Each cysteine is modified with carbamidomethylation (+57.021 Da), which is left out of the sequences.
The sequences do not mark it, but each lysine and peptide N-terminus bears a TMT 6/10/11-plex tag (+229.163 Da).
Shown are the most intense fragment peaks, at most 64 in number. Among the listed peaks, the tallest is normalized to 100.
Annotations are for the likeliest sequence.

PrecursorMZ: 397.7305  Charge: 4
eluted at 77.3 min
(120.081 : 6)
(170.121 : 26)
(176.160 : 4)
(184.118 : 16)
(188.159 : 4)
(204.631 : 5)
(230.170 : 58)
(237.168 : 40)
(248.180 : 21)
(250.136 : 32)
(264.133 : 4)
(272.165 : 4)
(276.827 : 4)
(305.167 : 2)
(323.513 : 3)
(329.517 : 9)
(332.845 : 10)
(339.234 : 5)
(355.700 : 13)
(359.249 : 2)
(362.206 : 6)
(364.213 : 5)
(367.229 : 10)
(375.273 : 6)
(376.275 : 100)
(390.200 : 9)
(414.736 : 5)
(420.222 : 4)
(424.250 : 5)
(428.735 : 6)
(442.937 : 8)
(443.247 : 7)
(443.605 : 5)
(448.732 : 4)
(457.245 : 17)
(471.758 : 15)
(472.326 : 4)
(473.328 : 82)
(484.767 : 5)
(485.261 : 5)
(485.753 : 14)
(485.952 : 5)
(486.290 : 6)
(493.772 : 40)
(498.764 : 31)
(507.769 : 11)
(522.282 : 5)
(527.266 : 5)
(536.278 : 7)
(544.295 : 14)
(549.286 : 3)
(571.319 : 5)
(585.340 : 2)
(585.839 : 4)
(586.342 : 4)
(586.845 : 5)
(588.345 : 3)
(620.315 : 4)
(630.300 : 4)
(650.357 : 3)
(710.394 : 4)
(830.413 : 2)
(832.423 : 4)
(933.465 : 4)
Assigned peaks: 376.28 y1; 473.33 y2; 230.17 tag ion; 237.17 y2++; 498.76 b7-H2O++; 457.25 b6++; 184.12 b1++; 355.70 b4-NH3++; 507.77 b7++; 367.23 b1; 120.08 Imm-F; 428.74 b5++; 339.23 a1; 364.21 b4++; 424.25 b2; 571.32 b3; 710.39 b4-NH3; 420.22 b5-NH3++; 448.73 b6-NH3++; 549.29 b8-H2O++; 359.25 y1-NH3; 305.17 b6+++
Match: HGFREGTTPK
Confidence: 99%
Modifications: only the fixed ones
Calculated monoisotopic mass: 1586.8935 Da
Cleavages seen: 9 of 9
Protein match: Large ribosomal subunit protein eL37 (RPL37, P61927)
Location: 76-85
Order not fixed by the main ion series: none

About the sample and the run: Sample organism: Homo sapiens. Cryo-pulverized tissue lysed in 8 M urea, reduced, alkylated, LysC/trypsin digested, TMT 10-plex labelled, high-pH reversed-phase fractionated (24 fractions), nanoLC C18 50 cm, 180 min gradient, Q Exactive DDA HCD. Conditions of this sample: material: lung tissue; clinical group: never-smoker lung adenocarcinoma without EGFR or ALK alteration; extract: tryptic peptides, high-pH reversed-phase fraction, global proteome; fraction: 22. Protein digestion was performed with trypsin. Tandem mass spectra were obtained on Q Exactive by means of HCD fragmentation.